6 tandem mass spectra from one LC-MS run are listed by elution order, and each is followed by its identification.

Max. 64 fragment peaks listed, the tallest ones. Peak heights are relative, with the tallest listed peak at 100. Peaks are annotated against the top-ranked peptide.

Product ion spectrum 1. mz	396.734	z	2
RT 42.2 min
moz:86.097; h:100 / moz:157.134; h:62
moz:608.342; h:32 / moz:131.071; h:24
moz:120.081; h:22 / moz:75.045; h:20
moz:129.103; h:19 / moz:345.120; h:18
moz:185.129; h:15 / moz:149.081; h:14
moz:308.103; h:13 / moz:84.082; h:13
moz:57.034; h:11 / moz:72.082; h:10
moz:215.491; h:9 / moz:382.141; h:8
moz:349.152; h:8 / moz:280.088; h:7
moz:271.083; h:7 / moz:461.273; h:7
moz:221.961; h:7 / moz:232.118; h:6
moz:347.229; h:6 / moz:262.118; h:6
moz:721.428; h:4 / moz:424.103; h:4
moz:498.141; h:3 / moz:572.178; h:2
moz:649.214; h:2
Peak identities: 347.229 = y3 +SLK; 461.273 = y4 +N; 608.342 = y5 +F; 721.428 = y6 +L; 185.129 = b2 +AL; 129.103 = y1-H2O; 157.134 = a2; 262.118 = internal FN; 349.152 = internal FNS; 84.082 = immonium K-NH3; 86.097 = immonium L/I; 120.081 = immonium F
Best hit: ALFNSLK
Posterior probability: 95%
Protein: Nucleolar protein 56 (PF3D7_1118500, Q8III3)

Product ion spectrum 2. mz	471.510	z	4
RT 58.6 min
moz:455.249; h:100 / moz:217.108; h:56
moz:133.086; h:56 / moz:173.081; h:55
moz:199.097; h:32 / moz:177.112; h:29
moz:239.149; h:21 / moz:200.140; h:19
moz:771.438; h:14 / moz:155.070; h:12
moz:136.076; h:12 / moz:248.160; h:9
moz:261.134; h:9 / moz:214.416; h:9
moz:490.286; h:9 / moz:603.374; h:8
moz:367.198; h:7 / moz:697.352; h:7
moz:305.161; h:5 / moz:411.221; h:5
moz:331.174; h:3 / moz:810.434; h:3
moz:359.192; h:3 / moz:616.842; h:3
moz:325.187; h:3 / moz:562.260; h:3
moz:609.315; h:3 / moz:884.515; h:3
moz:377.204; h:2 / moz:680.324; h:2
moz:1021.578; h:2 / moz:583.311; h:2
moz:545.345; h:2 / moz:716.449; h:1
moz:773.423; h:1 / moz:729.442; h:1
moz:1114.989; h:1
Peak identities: 545.345 = y4; 771.438 = y6 +PE; 884.515 = y7 +L; 1021.578 = y8 +H; 616.842 = y10^2 +PN; 200.140 = a2; 136.076 = immonium Y
Best hit: NILYFPNHLPEELRK
Posterior probability: 90%
Protein: Cytoadherence linked asexual protein 9 (PF3D7_0935800, Q8I2G2)
Probable second peptide in the scan: DLKPENILLETK [z=3] - 248.160 = y2; 377.204 = y3; 490.286 = y4; 583.311 = b5; 603.374 = y5; 697.352 = b6; 810.434 = b7

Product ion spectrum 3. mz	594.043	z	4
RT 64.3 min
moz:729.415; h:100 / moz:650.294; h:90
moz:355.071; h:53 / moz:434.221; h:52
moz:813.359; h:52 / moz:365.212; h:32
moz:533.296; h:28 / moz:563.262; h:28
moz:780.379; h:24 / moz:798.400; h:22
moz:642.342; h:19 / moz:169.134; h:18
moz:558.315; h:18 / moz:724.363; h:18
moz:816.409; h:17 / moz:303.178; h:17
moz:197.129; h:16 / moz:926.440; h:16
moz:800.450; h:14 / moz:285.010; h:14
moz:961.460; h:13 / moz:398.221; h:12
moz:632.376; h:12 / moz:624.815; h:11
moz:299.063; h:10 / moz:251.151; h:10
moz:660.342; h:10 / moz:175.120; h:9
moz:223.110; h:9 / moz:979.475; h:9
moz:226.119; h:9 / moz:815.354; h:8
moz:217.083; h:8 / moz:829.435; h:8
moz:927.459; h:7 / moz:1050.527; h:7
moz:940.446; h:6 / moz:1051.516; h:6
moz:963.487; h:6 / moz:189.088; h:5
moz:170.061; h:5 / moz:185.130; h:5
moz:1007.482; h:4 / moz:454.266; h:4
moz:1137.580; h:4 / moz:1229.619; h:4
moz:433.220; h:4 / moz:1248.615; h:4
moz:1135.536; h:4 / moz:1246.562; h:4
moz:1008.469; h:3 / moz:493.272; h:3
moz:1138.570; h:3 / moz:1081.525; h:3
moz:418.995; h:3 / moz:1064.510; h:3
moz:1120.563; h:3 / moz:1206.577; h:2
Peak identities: 175.120 = y1 +R; 303.178 = y3 +AG; 434.221 = y4 +M; 563.262 = y5 +E; 650.294 = y6 +S; 813.359 = y7 +Y; 926.440 = y8 +L; 433.220 = b3 +EFR; 1007.482 = b8; 1064.510 = b9 +G; 1135.536 = b10 +A; 1248.615 = b11 +I; 624.815 = b11^2; 724.363 = b13^2 +AQ
Best hit: EFRDTTKEGAIAQLYSEMAGR
Posterior probability: 99%
Protein: 60S ribosomal protein L18a (PF3D7_1341200, Q8IDS6)

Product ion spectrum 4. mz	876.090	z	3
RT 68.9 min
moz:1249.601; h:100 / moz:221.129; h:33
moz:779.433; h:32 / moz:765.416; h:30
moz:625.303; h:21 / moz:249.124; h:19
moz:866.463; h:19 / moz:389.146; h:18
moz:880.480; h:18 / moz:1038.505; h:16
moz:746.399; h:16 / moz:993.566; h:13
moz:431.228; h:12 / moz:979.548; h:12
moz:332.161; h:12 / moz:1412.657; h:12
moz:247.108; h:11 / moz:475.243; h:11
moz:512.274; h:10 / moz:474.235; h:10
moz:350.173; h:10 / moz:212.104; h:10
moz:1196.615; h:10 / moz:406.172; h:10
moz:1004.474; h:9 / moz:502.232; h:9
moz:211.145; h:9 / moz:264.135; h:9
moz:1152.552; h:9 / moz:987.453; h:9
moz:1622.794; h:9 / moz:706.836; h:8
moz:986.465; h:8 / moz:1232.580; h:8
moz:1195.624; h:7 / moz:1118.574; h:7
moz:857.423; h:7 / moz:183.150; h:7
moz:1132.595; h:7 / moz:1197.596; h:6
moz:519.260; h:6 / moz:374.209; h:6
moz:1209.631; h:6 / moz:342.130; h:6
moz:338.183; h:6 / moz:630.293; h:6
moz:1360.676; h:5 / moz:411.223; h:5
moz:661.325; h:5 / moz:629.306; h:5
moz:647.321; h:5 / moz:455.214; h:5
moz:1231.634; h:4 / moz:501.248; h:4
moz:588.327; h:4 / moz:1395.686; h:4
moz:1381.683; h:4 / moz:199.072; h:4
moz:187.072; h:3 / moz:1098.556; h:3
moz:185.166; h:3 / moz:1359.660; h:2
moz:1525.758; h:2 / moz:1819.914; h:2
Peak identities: 338.183 = y2 +YR; 475.243 = y3 +H; 588.327 = y4 +I; 746.399 = y6 +GT; 1038.505 = y8 +YE; 1152.552 = y9 +N; 1249.601 = y10 +P; 625.303 = y10^2; 1412.657 = y11 +Y; 706.836 = y11^2; 1525.758 = y12 +L; 1622.794 = y13 +P; 406.172 = b3 +QYN; 519.260 = b4 +I; 647.321 = b5 +Q; 1004.474 = b8 +IDE; 1232.580 = y10-NH3; 389.146 = b3-NH3; 501.248 = b4-H2O; 502.232 = b4-NH3; 629.306 = b5-H2O; 630.293 = b5-NH3; 857.423 = b7-H2O; 986.465 = b8-H2O; 987.453 = b8-NH3; 1196.615 = b10-H2O; 1197.596 = b10-NH3; 1359.660 = b11-H2O; 264.135 = a2; 183.150 = internal PL-CO; 187.072 = internal EG; 211.145 = internal PL; 212.104 = internal PN; 342.130 = internal DEP; 374.209 = internal PLY; 455.214 = internal IDEP
Best hit: QYNIQIDEPLYPNYEGTIHYR
Posterior probability: 99%
Protein: RNA (Uracil-5-)methyltransferase, putative (PF3D7_1133800, Q8II27)

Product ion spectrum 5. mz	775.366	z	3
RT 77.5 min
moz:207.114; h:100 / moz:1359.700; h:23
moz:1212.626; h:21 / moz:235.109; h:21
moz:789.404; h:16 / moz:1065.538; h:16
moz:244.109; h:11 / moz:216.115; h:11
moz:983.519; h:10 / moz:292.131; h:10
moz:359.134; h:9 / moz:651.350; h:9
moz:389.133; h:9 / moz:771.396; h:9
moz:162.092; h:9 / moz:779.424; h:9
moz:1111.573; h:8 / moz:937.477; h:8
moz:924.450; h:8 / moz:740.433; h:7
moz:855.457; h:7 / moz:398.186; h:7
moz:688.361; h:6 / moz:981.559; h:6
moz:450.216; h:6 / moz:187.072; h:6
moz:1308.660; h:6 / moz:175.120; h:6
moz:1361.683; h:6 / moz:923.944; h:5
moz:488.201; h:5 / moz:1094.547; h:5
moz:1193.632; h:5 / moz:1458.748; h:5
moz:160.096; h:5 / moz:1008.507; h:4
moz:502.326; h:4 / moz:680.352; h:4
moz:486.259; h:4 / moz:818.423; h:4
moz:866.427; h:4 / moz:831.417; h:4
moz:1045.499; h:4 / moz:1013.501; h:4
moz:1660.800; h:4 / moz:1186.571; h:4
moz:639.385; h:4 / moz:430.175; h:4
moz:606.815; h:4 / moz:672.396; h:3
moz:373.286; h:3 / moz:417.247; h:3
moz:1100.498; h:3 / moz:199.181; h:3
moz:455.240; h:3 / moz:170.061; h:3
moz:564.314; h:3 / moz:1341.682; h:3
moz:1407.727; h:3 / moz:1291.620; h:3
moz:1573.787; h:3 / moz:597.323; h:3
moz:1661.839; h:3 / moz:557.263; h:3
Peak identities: 373.286 = y3 +LLK; 502.326 = y4 +E; 639.385 = y5 +H; 740.433 = y6 +T; 855.457 = y7 +D; 983.519 = y8 +Q; 1111.573 = y9 +Q; 1212.626 = y10 +T; 606.815 = y10^2; 1359.700 = y11 +F; 680.352 = y11^2; 1458.748 = y12 +V; 1573.787 = y13 +D; 1660.800 = y14 +S; 866.427 = y15^2 +A; 923.944 = y16^2 +D; 1045.499 = y18^2 +GW; 235.109 = b2 +SF; 292.131 = b3 +G; 1094.547 = y9-NH3; 1341.682 = y11-H2O; 207.114 = a2; 187.072 = internal DA; 216.115 = internal GW-CO; 244.109 = internal GW; 359.134 = internal GWD; 389.133 = internal DASD; 430.175 = internal GWDA; 924.450 = y16^2 13C
Best hit: SFGWDASDVFTQQDTHELLK
Posterior probability: 99%
Protein: Ubiquitin carboxyl-terminal hydrolase, putative (PF3D7_0726500, Q8IBJ1)

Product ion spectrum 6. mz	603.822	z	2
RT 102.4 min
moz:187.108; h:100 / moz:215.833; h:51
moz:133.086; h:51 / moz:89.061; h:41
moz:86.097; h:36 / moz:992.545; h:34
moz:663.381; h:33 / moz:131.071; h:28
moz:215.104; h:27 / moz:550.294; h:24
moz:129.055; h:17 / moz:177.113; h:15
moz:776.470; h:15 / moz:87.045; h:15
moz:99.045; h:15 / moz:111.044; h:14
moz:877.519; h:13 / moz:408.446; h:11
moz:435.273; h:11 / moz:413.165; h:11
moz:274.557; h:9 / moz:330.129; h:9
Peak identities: 435.273 = y3 +IFR; 550.294 = y4 +D; 663.381 = y5 +L; 776.470 = y6 +L; 877.519 = y7 +T; 992.545 = y8 +D; 215.104 = b2 +DV; 330.129 = b3 +D; 413.165 = b4-H2O; 187.108 = a2; 86.097 = immonium L/I
Best hit: DVDTLLDIFR
Posterior probability: 99%
Protein: Cyclin-dependent kinase 2 homolog (PF3D7_0415300, Q8I1T4)

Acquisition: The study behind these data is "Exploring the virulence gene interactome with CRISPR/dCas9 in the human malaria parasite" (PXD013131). The sample material stems from Plasmodium falciparum 3D7. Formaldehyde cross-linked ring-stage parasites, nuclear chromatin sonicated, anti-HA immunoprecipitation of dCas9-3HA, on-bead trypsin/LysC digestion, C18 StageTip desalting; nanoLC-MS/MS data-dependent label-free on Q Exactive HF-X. Conditions of this sample: strain: 3D7. Protease for the digest: trypsin. The instrument was Q Exactive HF-X, and the fragmentation method was HCD.